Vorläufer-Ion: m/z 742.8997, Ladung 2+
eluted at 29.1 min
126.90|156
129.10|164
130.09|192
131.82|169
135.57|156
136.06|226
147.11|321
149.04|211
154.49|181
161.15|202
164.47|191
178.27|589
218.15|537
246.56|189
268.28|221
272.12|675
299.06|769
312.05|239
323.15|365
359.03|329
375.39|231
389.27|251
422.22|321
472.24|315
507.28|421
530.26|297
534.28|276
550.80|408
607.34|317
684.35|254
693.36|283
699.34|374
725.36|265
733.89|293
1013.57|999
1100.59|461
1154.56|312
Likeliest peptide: VGDLSPKQEEALAK (almost certain, 99%)
Calculated monoisotopic mass: 1483.7882 Da; Error: -2.3 ppm; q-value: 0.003; Species: Mus musculus; Precursor neutral mass: 1483.785 Da; Order not fixed by the main ion series: G2-D3, P6-A11
Identified fragments: a2 at 129.10, y1-17 at 130.09, y1 at 147.11, y2 at 218.15, b3 at 272.12, b5 at 472.24, y9^2 at 507.28, y10^2 at 550.80, y11^2 at 607.34, y13^2 at 693.36, prec-18^2 at 733.89, y9 at 1013.57, y10 at 1100.59, b11 at 1154.56

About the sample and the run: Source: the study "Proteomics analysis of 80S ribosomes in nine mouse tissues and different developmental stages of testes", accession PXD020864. The biological source of the sample is Mus musculus. Conditions of this sample: material: liver; time: adult; extract: 80S ribosome (monosome) proteins. The proteins underwent trypsin digestion. The mass spectrometer used was Orbitrap Fusion Lumos, with HCD as the fragmentation method.